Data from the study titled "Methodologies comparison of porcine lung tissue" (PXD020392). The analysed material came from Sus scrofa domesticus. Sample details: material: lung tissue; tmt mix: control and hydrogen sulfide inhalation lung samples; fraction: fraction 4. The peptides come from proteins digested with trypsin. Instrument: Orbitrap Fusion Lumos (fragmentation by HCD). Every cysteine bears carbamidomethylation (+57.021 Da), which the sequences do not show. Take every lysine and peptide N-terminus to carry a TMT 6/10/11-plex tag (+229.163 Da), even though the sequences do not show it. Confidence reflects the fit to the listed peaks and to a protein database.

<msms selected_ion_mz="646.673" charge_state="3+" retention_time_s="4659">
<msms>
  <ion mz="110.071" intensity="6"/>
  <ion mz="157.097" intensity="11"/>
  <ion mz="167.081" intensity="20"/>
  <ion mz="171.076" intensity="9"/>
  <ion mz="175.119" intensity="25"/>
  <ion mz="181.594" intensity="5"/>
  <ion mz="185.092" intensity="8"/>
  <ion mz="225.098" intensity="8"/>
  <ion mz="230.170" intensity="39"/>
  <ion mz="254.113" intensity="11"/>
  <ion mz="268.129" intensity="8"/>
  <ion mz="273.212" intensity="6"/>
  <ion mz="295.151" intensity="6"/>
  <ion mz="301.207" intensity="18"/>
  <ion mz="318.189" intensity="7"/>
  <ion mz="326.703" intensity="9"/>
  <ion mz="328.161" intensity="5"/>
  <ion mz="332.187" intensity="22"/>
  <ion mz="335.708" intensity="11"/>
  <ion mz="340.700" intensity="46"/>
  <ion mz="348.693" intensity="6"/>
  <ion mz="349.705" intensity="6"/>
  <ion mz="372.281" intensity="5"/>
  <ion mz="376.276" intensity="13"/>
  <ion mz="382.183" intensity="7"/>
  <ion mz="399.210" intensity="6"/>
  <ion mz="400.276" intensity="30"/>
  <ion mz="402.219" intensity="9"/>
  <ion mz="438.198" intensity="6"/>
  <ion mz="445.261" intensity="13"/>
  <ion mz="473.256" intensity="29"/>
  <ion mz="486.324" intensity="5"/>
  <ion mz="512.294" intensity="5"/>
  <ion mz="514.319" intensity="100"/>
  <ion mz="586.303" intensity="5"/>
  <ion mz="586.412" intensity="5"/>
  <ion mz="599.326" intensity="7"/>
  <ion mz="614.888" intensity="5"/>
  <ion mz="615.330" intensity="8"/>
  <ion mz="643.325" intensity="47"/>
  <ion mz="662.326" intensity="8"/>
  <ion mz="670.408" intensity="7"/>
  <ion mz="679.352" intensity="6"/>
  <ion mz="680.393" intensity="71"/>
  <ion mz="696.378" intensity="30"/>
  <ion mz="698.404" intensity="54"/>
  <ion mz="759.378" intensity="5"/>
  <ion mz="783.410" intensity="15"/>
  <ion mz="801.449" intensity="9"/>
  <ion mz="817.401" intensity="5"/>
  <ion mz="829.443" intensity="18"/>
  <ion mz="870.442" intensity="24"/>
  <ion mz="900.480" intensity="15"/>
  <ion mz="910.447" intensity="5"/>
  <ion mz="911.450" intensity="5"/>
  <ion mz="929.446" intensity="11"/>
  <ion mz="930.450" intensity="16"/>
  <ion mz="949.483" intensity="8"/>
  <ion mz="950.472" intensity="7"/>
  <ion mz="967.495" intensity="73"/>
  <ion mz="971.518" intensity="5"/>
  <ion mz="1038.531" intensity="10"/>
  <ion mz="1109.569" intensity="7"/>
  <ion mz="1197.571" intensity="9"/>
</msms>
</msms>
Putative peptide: AVNPSMAAPSSPSLSHR [99%]
Mods: only the fixed ones | Calculated mass: 1936.9992 Da | Intensity explained: 67% | Backbone bonds with an ion: 14 of 16 | Residues the ladder does not order: P4-S5, S15-H16
Annotated peaks: 110.071: immonium H, 157.097: int. PS-CO, 167.081: int. PS-H2O, 175.119: y1, 185.092: int. PS, 225.098: int. SH, 230.170: cleaved tag, 273.212: a1, 295.151: y2-NH3, 301.207: b1, 348.693: y6++, 372.281: a2, 382.183: y3-NH3, 399.210: y3, 400.276: b2, 486.324: a3, 512.294: y4, 514.319: b3, 599.326: y5, 670.408: a5, 679.352: y6-NH3, 680.393: b5-H2O, 696.378: y6, 698.404: b5, 783.410: y7, 801.449: a6, 829.443: b6, 870.442: y8, 900.480: b7, 949.483: y9-H2O, 950.472: y9-NH3, 967.495: y9, 971.518: b8, 1038.531: y10, 1109.569: y11